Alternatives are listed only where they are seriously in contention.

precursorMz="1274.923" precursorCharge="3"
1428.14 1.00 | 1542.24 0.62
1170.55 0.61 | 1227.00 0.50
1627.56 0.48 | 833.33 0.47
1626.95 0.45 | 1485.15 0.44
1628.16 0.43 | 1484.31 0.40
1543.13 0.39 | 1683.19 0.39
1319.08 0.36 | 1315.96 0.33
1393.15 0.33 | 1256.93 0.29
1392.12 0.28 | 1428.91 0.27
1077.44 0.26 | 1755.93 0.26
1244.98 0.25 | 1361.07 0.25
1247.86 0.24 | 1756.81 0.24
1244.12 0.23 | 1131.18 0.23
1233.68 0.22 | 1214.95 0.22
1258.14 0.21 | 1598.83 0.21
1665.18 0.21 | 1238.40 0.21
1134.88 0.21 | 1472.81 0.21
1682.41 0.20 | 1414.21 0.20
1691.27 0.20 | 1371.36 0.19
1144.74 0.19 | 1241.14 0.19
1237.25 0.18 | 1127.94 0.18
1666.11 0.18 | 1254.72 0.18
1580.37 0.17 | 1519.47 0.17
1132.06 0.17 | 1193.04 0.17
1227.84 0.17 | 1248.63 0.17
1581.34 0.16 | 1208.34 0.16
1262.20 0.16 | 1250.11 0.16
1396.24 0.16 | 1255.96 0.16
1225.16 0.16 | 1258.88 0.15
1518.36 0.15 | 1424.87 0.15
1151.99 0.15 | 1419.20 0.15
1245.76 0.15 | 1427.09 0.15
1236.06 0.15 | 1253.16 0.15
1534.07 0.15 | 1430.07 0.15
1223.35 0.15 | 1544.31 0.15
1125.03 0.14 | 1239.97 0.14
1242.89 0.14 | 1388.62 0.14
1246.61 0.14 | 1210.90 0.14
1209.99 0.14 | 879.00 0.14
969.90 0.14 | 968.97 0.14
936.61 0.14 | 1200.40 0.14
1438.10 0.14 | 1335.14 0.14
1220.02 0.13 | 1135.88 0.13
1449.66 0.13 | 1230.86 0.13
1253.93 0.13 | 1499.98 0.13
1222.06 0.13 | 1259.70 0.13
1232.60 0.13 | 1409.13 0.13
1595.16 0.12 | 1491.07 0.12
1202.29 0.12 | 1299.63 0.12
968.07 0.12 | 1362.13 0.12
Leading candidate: GAALEQGLDIAM[Oxidation]LALADDEEDPSAHQ[Deamidated]GGAGAGGDDALQR (medium); else GAALEQGLDIAM[Oxidation]LALADDEEDPSAHQGGAGAGGDDALQ[Deamidated]R (very low)
The peaks do not settle the modification site.
Neutral mass: 3821.747 Da
Fragment assignments for the first candidate: 1428.14 -> y_29++; 1542.24 -> y_31++; 1170.55 -> y_24++; 1227.00 -> y_25++; 1627.56 -> y_33++; 833.33 -> y_18++; 1485.15 -> y_30++; 1319.08 -> y_27++; 1077.44 -> y_22++; 1755.93 -> y_35++; 1598.83 -> y_32++; 1134.88 -> y_23++; 1691.27 -> y_34++; 1299.63 -> b_13

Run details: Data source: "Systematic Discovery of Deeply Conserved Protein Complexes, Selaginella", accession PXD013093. The sample was sourced from Selaginella moellendorffii. Conditions of this sample: run type: fraction series; material: green tissue; extract: native protein extract, size exclusion chromatography; fraction: SEC fraction 23. The peptides come from proteins digested with trypsin. Mass spectrometer: Orbitrap Fusion Lumos. Expect fragment mass errors of up to 0.5 m/z.